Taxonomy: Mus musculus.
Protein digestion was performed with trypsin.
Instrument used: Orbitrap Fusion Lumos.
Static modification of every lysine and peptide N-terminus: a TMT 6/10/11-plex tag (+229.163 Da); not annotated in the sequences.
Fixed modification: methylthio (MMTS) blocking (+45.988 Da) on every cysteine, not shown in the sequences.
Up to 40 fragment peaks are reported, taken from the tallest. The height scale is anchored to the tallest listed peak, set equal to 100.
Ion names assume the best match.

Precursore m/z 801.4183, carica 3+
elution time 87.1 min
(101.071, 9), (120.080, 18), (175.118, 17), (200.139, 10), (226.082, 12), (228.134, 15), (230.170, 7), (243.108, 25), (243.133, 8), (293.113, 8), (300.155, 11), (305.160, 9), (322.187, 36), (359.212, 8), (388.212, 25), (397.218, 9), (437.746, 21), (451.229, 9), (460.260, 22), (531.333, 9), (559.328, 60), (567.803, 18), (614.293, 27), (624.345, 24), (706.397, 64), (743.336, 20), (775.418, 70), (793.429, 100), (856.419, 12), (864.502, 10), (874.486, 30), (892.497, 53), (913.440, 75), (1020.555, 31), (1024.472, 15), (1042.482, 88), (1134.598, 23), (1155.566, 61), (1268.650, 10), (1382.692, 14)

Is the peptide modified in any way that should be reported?
No, none.

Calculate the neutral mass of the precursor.
2401.233 Da = 3 × (m/z − 1.00728).

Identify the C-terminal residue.
Arginine (R)

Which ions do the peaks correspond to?
793.429 b5
1042.482 y8
913.440 y7
775.418 b5-H2O
706.397 b4
1155.566 y9
559.328 b3
892.497 b6
322.187 y2
1020.555 b7
874.486 b6-H2O
614.293 y4
243.108 int QN
1134.598 b8
460.260 b2
743.336 y5
120.080 imm(F)
175.118 y1
228.134 int VQ
1024.472 y8-H2O
1382.692 y11
856.419 y6
300.155 int IEG
1268.650 y10
200.139 int VQ-CO
864.502 a6
305.160 y2-NH3
451.229 y3
101.071 imm(Q)
531.333 a3
359.212 b1
293.113 int EY
243.133 int IE
230.170 cleaved tag

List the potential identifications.
ETVFSVQNLIEGLEYEFR
Confidence: 0.99

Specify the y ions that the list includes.
y1, y2, y3, y4, y5, y6, y7, y8, y9, y10 and y11.

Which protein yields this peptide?
Titin (Ttn, A2ASS6), residues 32670 to 32687.

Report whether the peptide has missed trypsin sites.
No missed cleavages.

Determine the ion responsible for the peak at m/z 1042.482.
It is y8 at m/z 1042.482: the last 8 residues (EGLEYEFR), charge 1+.